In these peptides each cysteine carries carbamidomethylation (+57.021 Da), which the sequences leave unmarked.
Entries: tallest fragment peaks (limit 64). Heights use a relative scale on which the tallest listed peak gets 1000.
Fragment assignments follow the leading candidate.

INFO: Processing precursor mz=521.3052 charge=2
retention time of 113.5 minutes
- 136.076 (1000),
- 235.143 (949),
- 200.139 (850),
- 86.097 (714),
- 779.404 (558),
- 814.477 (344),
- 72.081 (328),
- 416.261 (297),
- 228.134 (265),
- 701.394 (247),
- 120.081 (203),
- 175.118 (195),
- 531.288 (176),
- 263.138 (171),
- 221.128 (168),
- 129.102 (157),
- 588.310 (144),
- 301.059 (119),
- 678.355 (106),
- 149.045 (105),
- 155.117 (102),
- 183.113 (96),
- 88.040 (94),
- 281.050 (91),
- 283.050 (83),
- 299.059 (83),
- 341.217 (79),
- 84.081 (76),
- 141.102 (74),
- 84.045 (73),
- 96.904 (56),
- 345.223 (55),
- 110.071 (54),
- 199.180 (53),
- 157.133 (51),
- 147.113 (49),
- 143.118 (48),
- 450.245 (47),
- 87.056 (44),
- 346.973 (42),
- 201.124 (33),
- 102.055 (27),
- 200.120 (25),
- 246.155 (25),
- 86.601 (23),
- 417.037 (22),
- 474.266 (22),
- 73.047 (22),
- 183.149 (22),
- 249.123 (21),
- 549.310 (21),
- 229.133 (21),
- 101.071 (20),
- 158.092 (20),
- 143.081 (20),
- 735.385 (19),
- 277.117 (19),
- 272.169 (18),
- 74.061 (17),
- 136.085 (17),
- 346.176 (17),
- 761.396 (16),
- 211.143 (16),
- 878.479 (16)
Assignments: 175.118 = y1, 345.223 = y3, 474.266 = y4, 588.310 = y5, 701.394 = y6, 814.477 = y7, 228.134 = b2, 341.217 = b3, 158.092 = y1-NH3, 87.056 = a1, 200.139 = a2, 84.045 = E-H2O immonium, 86.097 = L/I immonium, 102.055 = E immonium
Matches:
- NILLNEGIR, probability 80%
- NLLLNEGIR, probability 15%
The sequence fits with Ile and with Leu.
Precursor neutral mass: 1040.596 Da

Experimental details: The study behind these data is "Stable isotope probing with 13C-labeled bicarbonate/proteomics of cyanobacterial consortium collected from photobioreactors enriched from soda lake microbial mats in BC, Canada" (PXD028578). Conditions of this sample: organism: cyanobacterial consortium (Candidatus Phormidium alkaliphilum with heterotrophic bacteria); material: cell pellet; treatment: 13C-bicarbonate (2% 13C); setting: stirred photobioreactor, 16:8 h light:dark. Proteolysis: trypsin. These are HCD spectra acquired on Q Exactive.